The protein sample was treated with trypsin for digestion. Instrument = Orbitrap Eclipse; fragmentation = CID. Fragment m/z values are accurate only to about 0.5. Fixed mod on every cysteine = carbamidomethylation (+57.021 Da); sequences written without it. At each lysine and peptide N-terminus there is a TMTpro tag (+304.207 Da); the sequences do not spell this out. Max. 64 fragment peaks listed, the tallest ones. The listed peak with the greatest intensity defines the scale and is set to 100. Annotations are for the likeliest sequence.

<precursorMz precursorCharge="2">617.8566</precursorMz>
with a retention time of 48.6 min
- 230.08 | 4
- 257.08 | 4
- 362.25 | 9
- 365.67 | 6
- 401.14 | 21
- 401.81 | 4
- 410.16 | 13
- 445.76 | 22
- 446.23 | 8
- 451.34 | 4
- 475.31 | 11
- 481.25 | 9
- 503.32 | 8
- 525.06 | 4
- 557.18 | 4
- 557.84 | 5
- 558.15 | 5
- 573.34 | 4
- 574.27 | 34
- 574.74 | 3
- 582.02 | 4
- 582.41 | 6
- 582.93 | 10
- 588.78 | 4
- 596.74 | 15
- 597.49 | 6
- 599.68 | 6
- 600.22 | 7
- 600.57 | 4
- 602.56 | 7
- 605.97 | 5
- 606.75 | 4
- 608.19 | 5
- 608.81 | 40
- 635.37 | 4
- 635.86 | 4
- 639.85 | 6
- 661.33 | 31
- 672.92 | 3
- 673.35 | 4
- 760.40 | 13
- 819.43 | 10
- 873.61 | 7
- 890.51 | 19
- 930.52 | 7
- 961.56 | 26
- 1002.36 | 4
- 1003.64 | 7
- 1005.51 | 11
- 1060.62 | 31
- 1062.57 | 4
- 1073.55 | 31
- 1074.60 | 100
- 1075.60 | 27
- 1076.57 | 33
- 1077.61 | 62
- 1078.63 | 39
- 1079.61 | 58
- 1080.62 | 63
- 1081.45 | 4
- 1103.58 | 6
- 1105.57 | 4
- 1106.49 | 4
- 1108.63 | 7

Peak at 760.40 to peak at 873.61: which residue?
A residue mass of 113.08, that of leucine or isoleucine (L/I), matches the observed gap of 113.21.

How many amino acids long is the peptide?
10 residues.

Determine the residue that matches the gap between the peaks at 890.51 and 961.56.
Difference 71.05, in line with alanine (A) (residue mass 71.04).

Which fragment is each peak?
574.27 y6 | 760.40 y8 | 873.61 y9 | 362.25 b1 | 475.31 b2 | 661.33 b4 | 819.43 b6 | 890.51 b7 | 961.56 b8 | 1060.62 b9 | 257.08 y2-NH3 | 608.81 precursor-H2O^2

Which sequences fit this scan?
{"GLGESAAAVR": "99%"}

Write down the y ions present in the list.
y6, y8 and y9.